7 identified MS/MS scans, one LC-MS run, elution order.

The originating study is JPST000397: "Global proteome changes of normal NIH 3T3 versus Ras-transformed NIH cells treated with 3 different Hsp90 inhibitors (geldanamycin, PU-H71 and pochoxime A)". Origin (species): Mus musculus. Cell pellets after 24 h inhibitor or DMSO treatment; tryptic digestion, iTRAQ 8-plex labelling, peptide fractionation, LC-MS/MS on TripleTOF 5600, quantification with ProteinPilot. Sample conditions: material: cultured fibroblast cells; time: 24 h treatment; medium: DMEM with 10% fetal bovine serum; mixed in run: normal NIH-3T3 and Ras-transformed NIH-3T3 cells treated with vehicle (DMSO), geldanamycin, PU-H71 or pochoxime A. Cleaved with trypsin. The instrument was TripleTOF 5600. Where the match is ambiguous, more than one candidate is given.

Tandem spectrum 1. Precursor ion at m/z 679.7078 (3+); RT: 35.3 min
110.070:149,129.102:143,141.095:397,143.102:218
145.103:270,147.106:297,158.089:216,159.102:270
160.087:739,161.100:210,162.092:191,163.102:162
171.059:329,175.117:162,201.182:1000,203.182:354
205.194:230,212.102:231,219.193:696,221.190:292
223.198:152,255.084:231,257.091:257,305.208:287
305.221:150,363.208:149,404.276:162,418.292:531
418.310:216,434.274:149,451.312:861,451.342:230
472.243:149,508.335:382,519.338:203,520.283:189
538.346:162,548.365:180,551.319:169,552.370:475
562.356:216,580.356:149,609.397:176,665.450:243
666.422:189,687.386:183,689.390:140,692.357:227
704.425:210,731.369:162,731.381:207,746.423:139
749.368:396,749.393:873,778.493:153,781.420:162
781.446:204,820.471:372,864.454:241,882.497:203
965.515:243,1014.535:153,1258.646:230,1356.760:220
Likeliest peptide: (itraq8)-LTFDTTFSPNTGK(itraq8), probability 99%
Fragment assignments:
110.070:149 (?),129.102:143 (?),141.095:397 (?),143.102:218 (?)
145.103:270 (?),147.106:297 (?),158.089:216 (?),159.102:270 (?)
160.087:739 (?),161.100:210 (?),162.092:191 (?),163.102:162 (?)
171.059:329 (?),175.117:162 (?),201.182:1000 (?),203.182:354 (?)
205.194:230 (?),212.102:231 (?),219.193:696 (?),221.190:292 (?)
223.198:152 (?),255.084:231 (?),257.091:257 (?),305.208:287 (cleaved tag)
305.221:150 (?),363.208:149 (?),404.276:162 (?),418.292:531 (b1+)
418.310:216 (?),434.274:149 (?),451.312:861 (y1+),451.342:230 (?)
472.243:149 (?),508.335:382 (y2+),519.338:203 (b2+),520.283:189 (?)
538.346:162 (?),548.365:180 (?),551.319:169 (?),552.370:475 (?)
562.356:216 (?),580.356:149 (?),609.397:176 (y3+),665.450:243 (?)
666.422:189 (b3+),687.386:183 (?),689.390:140 (?),692.357:227 (?)
704.425:210 (?),731.369:162 (?),731.381:207 (?),746.423:139 (?)
749.368:396 (?),749.393:873 (?),778.493:153 (?),781.420:162 (?)
781.446:204 (b4+),820.471:372 (y5+),864.454:241 (b5-H2O+),882.497:203 (b5+)
965.515:243 (b6-H2O+),1014.535:153 (?),1258.646:230 (?),1356.760:220 (?)

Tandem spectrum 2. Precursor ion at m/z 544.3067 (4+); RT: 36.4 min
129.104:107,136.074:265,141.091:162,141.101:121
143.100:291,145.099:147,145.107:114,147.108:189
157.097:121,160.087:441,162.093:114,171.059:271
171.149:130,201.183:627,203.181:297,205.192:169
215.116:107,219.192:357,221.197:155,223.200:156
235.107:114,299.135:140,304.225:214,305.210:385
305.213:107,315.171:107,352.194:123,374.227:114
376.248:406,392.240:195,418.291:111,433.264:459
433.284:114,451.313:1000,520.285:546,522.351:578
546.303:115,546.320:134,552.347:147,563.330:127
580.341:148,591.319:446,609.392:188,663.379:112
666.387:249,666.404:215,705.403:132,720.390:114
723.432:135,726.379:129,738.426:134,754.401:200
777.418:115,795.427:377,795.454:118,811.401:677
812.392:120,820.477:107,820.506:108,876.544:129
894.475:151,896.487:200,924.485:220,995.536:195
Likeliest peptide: (itraq8)-AGFTGGVVVDFPNSAK(itraq8), probability 99%
Fragment assignments:
129.104:107 (?),136.074:265 (?),141.091:162 (?),141.101:121 (?)
143.100:291 (?),145.099:147 (?),145.107:114 (?),147.108:189 (?)
157.097:121 (?),160.087:441 (?),162.093:114 (?),171.059:271 (?)
171.149:130 (?),201.183:627 (?),203.181:297 (?),205.192:169 (?)
215.116:107 (?),219.192:357 (?),221.197:155 (?),223.200:156 (?)
235.107:114 (?),299.135:140 (internal PNS),304.225:214 (?),305.210:385 (cleaved tag)
305.213:107 (?),315.171:107 (?),352.194:123 (?),374.227:114 (?)
376.248:406 (b1+),392.240:195 (?),418.291:111 (?),433.264:459 (b2+)
433.284:114 (?),451.313:1000 (y1+),520.285:546 (?),522.351:578 (y2+)
546.303:115 (?),546.320:134 (?),552.347:147 (a3+),563.330:127 (?)
580.341:148 (b3+),591.319:446 (y8++),609.392:188 (y3+),663.379:112 (b4-H2O+)
666.387:249 (?),666.404:215 (?),705.403:132 (y4-H2O+),720.390:114 (b5-H2O+)
723.432:135 (y4+),726.379:129 (?),738.426:134 (y12-H2O++),754.401:200 (?)
777.418:115 (b6-H2O+),795.427:377 (b6+),795.454:118 (?),811.401:677 (?)
812.392:120 (?),820.477:107 (y5+),820.506:108 (?),876.544:129 (?)
894.475:151 (?),896.487:200 (?),924.485:220 (?),995.536:195 (?)

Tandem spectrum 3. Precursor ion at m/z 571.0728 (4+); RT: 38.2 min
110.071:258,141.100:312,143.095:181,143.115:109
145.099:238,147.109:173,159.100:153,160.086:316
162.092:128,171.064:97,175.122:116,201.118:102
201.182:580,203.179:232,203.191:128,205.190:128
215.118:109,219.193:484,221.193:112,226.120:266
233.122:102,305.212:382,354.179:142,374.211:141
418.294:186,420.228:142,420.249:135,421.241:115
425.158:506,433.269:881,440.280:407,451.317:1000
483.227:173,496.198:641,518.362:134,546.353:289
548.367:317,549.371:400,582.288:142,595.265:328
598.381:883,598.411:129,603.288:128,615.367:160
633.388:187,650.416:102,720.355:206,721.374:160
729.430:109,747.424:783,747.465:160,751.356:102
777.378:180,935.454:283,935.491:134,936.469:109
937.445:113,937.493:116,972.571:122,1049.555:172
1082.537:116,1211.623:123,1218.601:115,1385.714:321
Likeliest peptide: (itraq8)-QLSNPQQEVQNIFK(itraq8), probability 90%
Fragment assignments:
110.071:258 (?),141.100:312 (?),143.095:181 (?),143.115:109 (?)
145.099:238 (?),147.109:173 (?),159.100:153 (?),160.086:316 (?)
162.092:128 (?),171.064:97 (?),175.122:116 (?),201.118:102 (?)
201.182:580 (?),203.179:232 (?),203.191:128 (?),205.190:128 (?)
215.118:109 (?),219.193:484 (?),221.193:112 (?),226.120:266 (?)
233.122:102 (?),305.212:382 (cleaved tag),354.179:142 (?),374.211:141 (?)
418.294:186 (?),420.228:142 (?),420.249:135 (?),421.241:115 (?)
425.158:506 (?),433.269:881 (b1+),440.280:407 (?),451.317:1000 (y1+)
483.227:173 (?),496.198:641 (?),518.362:134 (a2+),546.353:289 (b2+)
548.367:317 (?),549.371:400 (?),582.288:142 (internal PQQEV),595.265:328 (?)
598.381:883 (y2+),598.411:129 (?),603.288:128 (?),615.367:160 (b3-H2O+)
633.388:187 (b3+),650.416:102 (?),720.355:206 (?),721.374:160 (?)
729.430:109 (?),747.424:783 (b4+),747.465:160 (?),751.356:102 (?)
777.378:180 (?),935.454:283 (?),935.491:134 (?),936.469:109 (?)
937.445:113 (?),937.493:116 (?),972.571:122 (?),1049.555:172 (?)
1082.537:116 (?),1211.623:123 (b8-H2O+),1218.601:115 (?),1385.714:321 (?)

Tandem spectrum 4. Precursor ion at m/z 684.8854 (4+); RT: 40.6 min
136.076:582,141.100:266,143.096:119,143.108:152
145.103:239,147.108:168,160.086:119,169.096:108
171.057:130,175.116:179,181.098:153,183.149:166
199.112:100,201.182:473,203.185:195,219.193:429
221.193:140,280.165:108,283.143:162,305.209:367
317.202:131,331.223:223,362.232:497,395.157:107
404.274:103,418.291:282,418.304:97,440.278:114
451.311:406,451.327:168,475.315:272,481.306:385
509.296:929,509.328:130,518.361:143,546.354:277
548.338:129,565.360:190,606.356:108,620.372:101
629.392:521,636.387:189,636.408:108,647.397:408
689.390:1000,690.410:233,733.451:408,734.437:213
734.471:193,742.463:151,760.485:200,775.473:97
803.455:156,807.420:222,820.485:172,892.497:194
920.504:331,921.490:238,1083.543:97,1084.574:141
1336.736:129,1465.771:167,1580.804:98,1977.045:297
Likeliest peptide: (itraq8)-LGATIPLSVDEGPELQGPVIDRR, probability 99%
Fragment assignments:
136.076:582 (?),141.100:266 (?),143.096:119 (?),143.108:152 (?)
145.103:239 (?),147.108:168 (?),160.086:119 (?),169.096:108 (?)
171.057:130 (?),175.116:179 (y1+),181.098:153 (?),183.149:166 (?)
199.112:100 (?),201.182:473 (?),203.185:195 (?),219.193:429 (?)
221.193:140 (?),280.165:108 (y4++),283.143:162 (?),305.209:367 (?)
317.202:131 (?),331.223:223 (y2+),362.232:497 (?),395.157:107 (?)
404.274:103 (?),418.291:282 (b1+),418.304:97 (?),440.278:114 (?)
451.311:406 (?),451.327:168 (?),475.315:272 (b2+),481.306:385 (?)
509.296:929 (?),509.328:130 (?),518.361:143 (a3+),546.354:277 (b3+)
548.338:129 (?),565.360:190 (?),606.356:108 (?),620.372:101 (?)
629.392:521 (b4-H2O+),636.387:189 (?),636.408:108 (?),647.397:408 (b4+)
689.390:1000 (?),690.410:233 (?),733.451:408 (?),734.437:213 (?)
734.471:193 (?),742.463:151 (b5-H2O+),760.485:200 (b5+),775.473:97 (?)
803.455:156 (?),807.420:222 (?),820.485:172 (?),892.497:194 (?)
920.504:331 (?),921.490:238 (?),1083.543:97 (?),1084.574:141 (?)
1336.736:129 (y12+),1465.771:167 (y13+),1580.804:98 (y14+),1977.045:297 (y18+)

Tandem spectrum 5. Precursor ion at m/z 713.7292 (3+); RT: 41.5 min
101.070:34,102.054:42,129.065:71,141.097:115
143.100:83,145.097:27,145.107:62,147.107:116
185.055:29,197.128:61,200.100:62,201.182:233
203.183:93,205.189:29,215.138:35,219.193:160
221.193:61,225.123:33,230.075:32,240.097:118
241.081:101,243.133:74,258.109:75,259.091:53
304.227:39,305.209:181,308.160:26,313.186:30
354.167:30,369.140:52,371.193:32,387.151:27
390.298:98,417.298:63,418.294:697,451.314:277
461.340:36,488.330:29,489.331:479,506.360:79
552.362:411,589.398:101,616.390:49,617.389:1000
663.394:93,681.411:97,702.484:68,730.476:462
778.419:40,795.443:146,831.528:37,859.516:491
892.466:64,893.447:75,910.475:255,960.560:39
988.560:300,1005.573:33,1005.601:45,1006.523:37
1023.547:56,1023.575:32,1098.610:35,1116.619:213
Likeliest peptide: (itraq8)-IAQLEEQLDNETK(itraq8), probability 99%
Fragment assignments:
101.070:34 (immonium Q),102.054:42 (immonium E),129.065:71 (?),141.097:115 (?)
143.100:83 (?),145.097:27 (?),145.107:62 (?),147.107:116 (?)
185.055:29 (?),197.128:61 (?),200.100:62 (internal AQ),201.182:233 (?)
203.183:93 (?),205.189:29 (?),215.138:35 (internal LE-CO),219.193:160 (?)
221.193:61 (?),225.123:33 (internal LE-H2O),230.075:32 (internal DN),240.097:118 (internal EQ-H2O)
241.081:101 (internal EE-H2O),243.133:74 (internal LE),258.109:75 (internal EQ),259.091:53 (internal EE)
304.227:39 (?),305.209:181 (cleaved tag),308.160:26 (?),313.186:30 (internal AQL)
354.167:30 (?),369.140:52 (internal EEQ-H2O),371.193:32 (internal QLE),387.151:27 (internal EEQ)
390.298:98 (a1+),417.298:63 (?),418.294:697 (b1+),451.314:277 (y1+)
461.340:36 (a2+),488.330:29 (?),489.331:479 (b2+),506.360:79 (?)
552.362:411 (y2+),589.398:101 (a3+),616.390:49 (?),617.389:1000 (b3+)
663.394:93 (y3-H2O+),681.411:97 (y3+),702.484:68 (?),730.476:462 (b4+)
778.419:40 (y4-NH3+),795.443:146 (y4+),831.528:37 (?),859.516:491 (b5+)
892.466:64 (y5-H2O+),893.447:75 (y5-NH3+),910.475:255 (y5+),960.560:39 (a6+)
988.560:300 (b6+),1005.573:33 (?),1005.601:45 (?),1006.523:37 (y6-NH3+)
1023.547:56 (?),1023.575:32 (?),1098.610:35 (b7-H2O+),1116.619:213 (b7+)

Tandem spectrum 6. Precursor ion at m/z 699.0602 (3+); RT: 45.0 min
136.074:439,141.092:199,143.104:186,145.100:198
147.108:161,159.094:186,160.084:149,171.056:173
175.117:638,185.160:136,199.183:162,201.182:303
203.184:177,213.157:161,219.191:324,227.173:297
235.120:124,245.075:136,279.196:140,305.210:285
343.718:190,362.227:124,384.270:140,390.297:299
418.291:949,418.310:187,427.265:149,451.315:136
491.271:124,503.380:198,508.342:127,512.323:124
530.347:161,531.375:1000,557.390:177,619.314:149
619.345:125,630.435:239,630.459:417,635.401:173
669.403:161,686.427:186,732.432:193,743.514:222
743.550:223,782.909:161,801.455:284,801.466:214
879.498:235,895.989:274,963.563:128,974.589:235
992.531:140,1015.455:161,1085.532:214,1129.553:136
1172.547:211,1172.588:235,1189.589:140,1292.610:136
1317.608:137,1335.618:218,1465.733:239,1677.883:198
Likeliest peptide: (itraq8)-LLVLYSGEDDELLRR, probability 99%
Fragment assignments:
136.074:439 (immonium Y),141.092:199 (?),143.104:186 (?),145.100:198 (?)
147.108:161 (?),159.094:186 (?),160.084:149 (?),171.056:173 (?)
175.117:638 (y1+),185.160:136 (?),199.183:162 (?),201.182:303 (?)
203.184:177 (?),213.157:161 (internal LV),219.191:324 (?),227.173:297 (internal LL)
235.120:124 (?),245.075:136 (internal ED),279.196:140 (y4++),305.210:285 (cleaved tag)
343.718:190 (y5++),362.227:124 (?),384.270:140 (?),390.297:299 (a1+)
418.291:949 (b1+),418.310:187 (?),427.265:149 (?),451.315:136 (?)
491.271:124 (?),503.380:198 (a2+),508.342:127 (?),512.323:124 (?)
530.347:161 (?),531.375:1000 (b2+),557.390:177 (y4+),619.314:149 (?)
619.345:125 (?),630.435:239 (?),630.459:417 (b3+),635.401:173 (?)
669.403:161 (y5-NH3+),686.427:186 (y5+),732.432:193 (?),743.514:222 (?)
743.550:223 (?),782.909:161 (y13++),801.455:284 (y6+),801.466:214 (?)
879.498:235 (?),895.989:274 (?),963.563:128 (?),974.589:235 (?)
992.531:140 (?),1015.455:161 (?),1085.532:214 (y9-NH3+),1129.553:136 (?)
1172.547:211 (y10-NH3+),1172.588:235 (?),1189.589:140 (y10+),1292.610:136 (?)
1317.608:137 (?),1335.618:218 (y11-NH3+),1465.733:239 (y12+),1677.883:198 (y14+)

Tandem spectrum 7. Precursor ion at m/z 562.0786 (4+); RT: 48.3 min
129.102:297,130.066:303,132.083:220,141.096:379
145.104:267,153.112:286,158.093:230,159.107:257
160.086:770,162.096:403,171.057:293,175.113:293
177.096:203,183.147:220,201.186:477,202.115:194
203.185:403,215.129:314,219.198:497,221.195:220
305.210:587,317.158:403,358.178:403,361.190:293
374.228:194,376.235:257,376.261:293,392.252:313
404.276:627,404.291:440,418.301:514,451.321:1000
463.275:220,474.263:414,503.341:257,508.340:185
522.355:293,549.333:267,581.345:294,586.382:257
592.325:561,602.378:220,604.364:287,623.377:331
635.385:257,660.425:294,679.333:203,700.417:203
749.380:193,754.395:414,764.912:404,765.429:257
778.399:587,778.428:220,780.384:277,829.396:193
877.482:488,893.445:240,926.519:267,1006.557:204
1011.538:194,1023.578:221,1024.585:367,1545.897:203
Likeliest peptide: (itraq8)-VVTLWYRPPELLLGER, probability 99%
Fragment assignments:
129.102:297 (?),130.066:303 (?),132.083:220 (?),141.096:379 (?)
145.104:267 (?),153.112:286 (?),158.093:230 (y1-NH3+),159.107:257 (?)
160.086:770 (?),162.096:403 (?),171.057:293 (?),175.113:293 (?)
177.096:203 (?),183.147:220 (?),201.186:477 (?),202.115:194 (?)
203.185:403 (?),215.129:314 (?),219.198:497 (?),221.195:220 (?)
305.210:587 (cleaved tag),317.158:403 (?),358.178:403 (?),361.190:293 (y3+)
374.228:194 (?),376.235:257 (?),376.261:293 (?),392.252:313 (?)
404.276:627 (b1+),404.291:440 (?),418.301:514 (?),451.321:1000 (?)
463.275:220 (?),474.263:414 (y4+),503.341:257 (b2+),508.340:185 (?)
522.355:293 (?),549.333:267 (?),581.345:294 (y10-H2O++),586.382:257 (b3-H2O+)
592.325:561 (?),602.378:220 (?),604.364:287 (?),623.377:331 (?)
635.385:257 (?),660.425:294 (?),679.333:203 (?),700.417:203 (b9-NH3++)
749.380:193 (?),754.395:414 (?),764.912:404 (y12++),765.429:257 (?)
778.399:587 (?),778.428:220 (?),780.384:277 (?),829.396:193 (?)
877.482:488 (?),893.445:240 (?),926.519:267 (y8+),1006.557:204 (y9-NH3+)
1011.538:194 (?),1023.578:221 (y9+),1024.585:367 (?),1545.897:203 (b10+)